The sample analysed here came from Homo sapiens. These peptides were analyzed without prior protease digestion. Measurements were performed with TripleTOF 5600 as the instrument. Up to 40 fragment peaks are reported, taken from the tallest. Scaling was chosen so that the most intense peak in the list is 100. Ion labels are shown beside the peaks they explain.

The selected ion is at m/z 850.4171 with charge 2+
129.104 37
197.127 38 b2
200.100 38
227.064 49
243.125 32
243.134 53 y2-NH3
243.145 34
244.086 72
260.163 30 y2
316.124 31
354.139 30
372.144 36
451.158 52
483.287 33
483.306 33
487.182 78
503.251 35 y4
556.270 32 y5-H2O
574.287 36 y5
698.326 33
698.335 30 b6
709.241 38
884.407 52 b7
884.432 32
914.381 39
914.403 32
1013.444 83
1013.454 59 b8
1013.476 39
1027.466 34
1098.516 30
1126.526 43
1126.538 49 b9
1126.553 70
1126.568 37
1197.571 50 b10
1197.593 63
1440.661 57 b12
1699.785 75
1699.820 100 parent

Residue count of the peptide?
Its length is 14 residues.

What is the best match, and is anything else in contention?
VPKDEEWELAQDQL
Probability: 99%

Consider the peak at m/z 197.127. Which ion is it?
The ion at m/z 197.127 is b2, corresponding to the first 2 residues (VP), charge 1+.